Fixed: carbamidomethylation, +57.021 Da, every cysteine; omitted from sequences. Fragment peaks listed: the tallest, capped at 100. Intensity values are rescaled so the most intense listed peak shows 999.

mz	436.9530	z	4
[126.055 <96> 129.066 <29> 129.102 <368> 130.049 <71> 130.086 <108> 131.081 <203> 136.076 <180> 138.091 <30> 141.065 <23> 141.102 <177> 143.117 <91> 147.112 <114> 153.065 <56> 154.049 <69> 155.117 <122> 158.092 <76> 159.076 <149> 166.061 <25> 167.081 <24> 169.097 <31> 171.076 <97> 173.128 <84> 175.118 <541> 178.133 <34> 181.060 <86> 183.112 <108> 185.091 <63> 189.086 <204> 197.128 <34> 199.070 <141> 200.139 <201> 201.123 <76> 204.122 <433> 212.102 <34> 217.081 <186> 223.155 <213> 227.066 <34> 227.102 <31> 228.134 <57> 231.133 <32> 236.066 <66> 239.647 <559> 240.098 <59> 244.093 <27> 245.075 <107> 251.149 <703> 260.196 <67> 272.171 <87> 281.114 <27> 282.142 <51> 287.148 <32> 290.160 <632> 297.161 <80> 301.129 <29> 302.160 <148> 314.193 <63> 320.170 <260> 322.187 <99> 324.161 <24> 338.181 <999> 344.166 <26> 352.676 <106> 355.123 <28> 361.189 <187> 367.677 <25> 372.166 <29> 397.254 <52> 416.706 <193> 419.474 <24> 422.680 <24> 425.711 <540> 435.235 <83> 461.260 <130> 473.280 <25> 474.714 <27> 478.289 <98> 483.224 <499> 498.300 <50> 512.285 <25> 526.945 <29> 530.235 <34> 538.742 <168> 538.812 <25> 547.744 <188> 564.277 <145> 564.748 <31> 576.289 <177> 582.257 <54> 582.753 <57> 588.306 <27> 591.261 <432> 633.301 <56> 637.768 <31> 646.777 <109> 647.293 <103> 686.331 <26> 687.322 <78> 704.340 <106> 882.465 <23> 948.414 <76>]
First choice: HLSPESEDEQDFRR
Assignment confidence: 99%
Close rivals: none found
Modified residues: none
Calculated monoisotopic mass: 1743.7812 Da
Error: +0.9 ppm
Share of listed intensity explained: 62%
Taxon: Phaeodactylum tricornutum
Measured neutral mass: 1743.783 Da
Order not shown by the fragments: H1-L2, F12-R13
Assignments: [(175.118, "y1"), (478.289, "y3"), (239.647, "y3++"), (297.161, "y4++"), (361.189, "y5++"), (425.711, "y6++"), (483.224, "y7++"), (547.744, "y8++"), (591.261, "y9++"), (251.149, "b2"), (338.181, "b3"), (435.235, "b4"), (564.277, "b5"), (158.092, "y1-NH3"), (314.193, "y2-NH3"), (461.260, "y3-NH3"), (231.133, "y3-NH3++"), (576.289, "y4-NH3"), (704.340, "y5-NH3"), (352.676, "y5-NH3++"), (416.706, "y6-H2O++"), (948.414, "y7-NH3"), (474.714, "y7-NH3++"), (538.742, "y8-H2O++"), (582.257, "y9-H2O++"), (582.753, "y9-NH3++"), (646.777, "y10-H2O++"), (320.170, "b3-H2O"), (633.301, "b6-H2O"), (223.155, "a2"), (167.081, "int SP-H2O"), (173.128, "int LS-CO"), (183.112, "int LS-H2O"), (185.091, "int SP"), (189.086, "int ES-CO"), (199.070, "int ES-H2O"), (201.123, "int LS"), (217.081, "int ES"), (227.066, "int ED-H2O"), (227.102, "int PE"), (244.093, "int QD"), (245.075, "int ED")]

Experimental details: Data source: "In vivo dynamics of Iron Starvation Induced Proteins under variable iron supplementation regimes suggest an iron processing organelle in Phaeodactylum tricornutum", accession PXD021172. In terms of species, the sample is from Phaeodactylum tricornutum. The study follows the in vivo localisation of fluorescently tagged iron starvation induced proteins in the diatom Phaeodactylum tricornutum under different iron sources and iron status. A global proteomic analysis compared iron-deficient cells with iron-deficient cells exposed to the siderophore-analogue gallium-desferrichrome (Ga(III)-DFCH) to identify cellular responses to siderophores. Experimental condition: material: cells. The protease used was trypsin. Run on Q Exactive Plus.